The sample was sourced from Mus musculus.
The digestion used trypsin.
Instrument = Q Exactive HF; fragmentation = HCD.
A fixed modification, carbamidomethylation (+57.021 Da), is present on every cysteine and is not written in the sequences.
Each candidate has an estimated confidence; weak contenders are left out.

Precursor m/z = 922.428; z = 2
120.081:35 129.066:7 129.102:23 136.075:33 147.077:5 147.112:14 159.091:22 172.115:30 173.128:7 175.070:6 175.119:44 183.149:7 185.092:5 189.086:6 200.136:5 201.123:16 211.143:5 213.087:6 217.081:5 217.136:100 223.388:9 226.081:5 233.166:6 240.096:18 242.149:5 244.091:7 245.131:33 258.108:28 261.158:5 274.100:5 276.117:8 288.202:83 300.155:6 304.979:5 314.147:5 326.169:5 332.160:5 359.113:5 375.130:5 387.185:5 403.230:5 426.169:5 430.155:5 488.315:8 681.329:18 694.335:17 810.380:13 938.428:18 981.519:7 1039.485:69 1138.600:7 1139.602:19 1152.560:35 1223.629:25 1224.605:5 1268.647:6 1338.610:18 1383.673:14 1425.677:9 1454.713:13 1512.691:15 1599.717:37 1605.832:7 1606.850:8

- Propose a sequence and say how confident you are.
  MISSSDAITQEFMDLR (0.99)

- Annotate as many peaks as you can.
  120.081 Imm-F, 147.077 internal-SS-CO, 173.128 internal-IS-CO, 175.070 internal-SS, 175.119 y_1, 201.123 internal-IS, 217.136 a_2, 240.096 internal-QE-H2O, 245.131 b_2, 258.108 internal-QE, 274.100 internal-SDA, 288.202 y_2, 300.155 internal-DAI, 332.160 b_3, 387.185 internal-SDAI, 403.230 y_3, 681.329 y_5, 810.380 y_6, 938.428 y_7, 1039.485 y_8, 1152.560 y_9, 1223.629 y_10, 1338.610 y_11, 1425.677 y_12, 1512.691 y_13, 1599.717 y_14

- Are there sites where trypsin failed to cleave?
  Zero.